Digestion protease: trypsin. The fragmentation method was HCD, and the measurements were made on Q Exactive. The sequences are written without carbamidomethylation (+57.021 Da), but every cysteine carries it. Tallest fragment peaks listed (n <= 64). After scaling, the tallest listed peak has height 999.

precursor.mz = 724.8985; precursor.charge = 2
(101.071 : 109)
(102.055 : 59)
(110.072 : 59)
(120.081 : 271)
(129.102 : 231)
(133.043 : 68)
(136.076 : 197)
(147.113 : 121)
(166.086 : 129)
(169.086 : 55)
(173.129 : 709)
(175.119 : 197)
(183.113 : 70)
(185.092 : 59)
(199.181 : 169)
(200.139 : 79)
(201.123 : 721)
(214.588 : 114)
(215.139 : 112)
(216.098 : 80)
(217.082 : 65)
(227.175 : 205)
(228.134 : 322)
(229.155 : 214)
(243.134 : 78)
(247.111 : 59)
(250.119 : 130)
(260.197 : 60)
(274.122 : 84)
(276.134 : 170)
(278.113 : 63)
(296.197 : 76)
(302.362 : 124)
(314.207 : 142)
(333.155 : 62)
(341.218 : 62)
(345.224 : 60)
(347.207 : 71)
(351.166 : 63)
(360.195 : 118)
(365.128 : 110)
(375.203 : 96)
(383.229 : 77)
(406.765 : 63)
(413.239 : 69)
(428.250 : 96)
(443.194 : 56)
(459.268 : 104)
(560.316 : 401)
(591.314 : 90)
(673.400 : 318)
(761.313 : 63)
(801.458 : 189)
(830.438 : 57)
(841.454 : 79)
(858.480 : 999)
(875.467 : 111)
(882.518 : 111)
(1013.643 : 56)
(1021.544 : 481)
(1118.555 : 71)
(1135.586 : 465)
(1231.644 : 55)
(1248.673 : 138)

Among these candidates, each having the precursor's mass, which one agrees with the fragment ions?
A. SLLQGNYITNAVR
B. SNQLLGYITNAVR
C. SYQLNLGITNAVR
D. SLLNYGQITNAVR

D

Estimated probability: 0.99
Identified fragments: 175.119: y1 | 345.224: y3 | 459.268: y4 | 560.316: y5 | 673.400: y6 | 801.458: y7 | 858.480: y8 | 1021.544: y9 | 1135.586: y10 | 1248.673: y11 | 201.123: b2 | 314.207: b3 | 428.250: b4 | 591.314: b5 | 841.454: y8-NH3 | 1118.555: y10-NH3 | 1231.644: y11-NH3 | 183.113: b2-H2O | 296.197: b3-H2O | 173.129: a2 | 199.181: int. LL-CO | 200.139: int. LN-CO | 215.139: int. IT | 216.098: int. TN | 227.175: int. LL | 228.134: int. LN | 250.119: int. NY-CO | 278.113: int. NY | 341.218: int. LLN | 101.071: Imm-Q | 136.076: Imm-Y